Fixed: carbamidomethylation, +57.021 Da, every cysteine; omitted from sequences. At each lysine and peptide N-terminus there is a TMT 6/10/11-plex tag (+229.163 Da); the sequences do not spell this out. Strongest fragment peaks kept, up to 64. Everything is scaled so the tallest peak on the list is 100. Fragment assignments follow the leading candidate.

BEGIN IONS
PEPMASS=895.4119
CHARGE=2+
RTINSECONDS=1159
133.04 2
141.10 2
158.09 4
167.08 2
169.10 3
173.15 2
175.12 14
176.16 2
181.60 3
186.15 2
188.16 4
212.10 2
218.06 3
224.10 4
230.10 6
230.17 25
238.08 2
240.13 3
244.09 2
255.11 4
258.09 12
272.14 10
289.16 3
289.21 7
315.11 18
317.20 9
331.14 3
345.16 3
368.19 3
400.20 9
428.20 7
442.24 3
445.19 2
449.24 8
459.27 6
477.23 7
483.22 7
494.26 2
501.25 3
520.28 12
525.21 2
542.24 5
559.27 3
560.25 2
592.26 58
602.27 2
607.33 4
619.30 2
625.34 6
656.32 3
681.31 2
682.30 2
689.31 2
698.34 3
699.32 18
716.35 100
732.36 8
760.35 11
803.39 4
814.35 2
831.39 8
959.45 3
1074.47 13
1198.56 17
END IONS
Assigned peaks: 175.12 = y1+ +R; 289.16 = y2+ +N; 459.27 = y4+ +GL; 619.30 = y5+ +C; 716.35 = y6+ +P; 1198.56 = y11+; 317.20 = b1+ +S; 477.23 = b2+ +C; 592.26 = b3+ +D; 689.31 = b4+ +P; 760.35 = b5+ +A; 831.39 = b6+ +A; 959.45 = b7+ +Q; 1074.47 = b8+ +D; 158.09 = y1-NH3+; 272.14 = y2-NH3+; 442.24 = y4-NH3+; 602.27 = y5-NH3+; 699.32 = y6-NH3+; 814.35 = y7-NH3+; 289.21 = a1+; 449.24 = a2+; 732.36 = a5+; 803.39 = a6+; 141.10 = internal PA-CO; 169.10 = internal PA; 218.06 = internal CG; 230.10 = internal PC-CO; 240.13 = internal PAA; 244.09 = internal QD; 258.09 = internal PC; 315.11 = internal PCG; 331.14 = internal CGL; 368.19 = internal PAAQ; 428.20 = internal PCGL; 445.19 = internal CGLN; 483.22 = internal PAAQD; 542.24 = internal PCGLN; 133.04 = imm C(cam); 230.17 = tag ion
Likeliest peptide: SCDPAAQDPCGLNR [high]
Elemental formula: C68[13C]4H117N22[15N]O26S2; Monoisotopic mass: 1788.8086 Da; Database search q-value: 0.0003; Observed mass: 1788.809 Da; Residues the ladder does not order: G11-L12

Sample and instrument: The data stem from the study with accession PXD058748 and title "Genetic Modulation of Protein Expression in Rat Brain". Organism(s): Rattus norvegicus. Sample conditions: material: whole brain. Digestion was done with trypsin. Instrument: Orbitrap Fusion; fragmentation: HCD.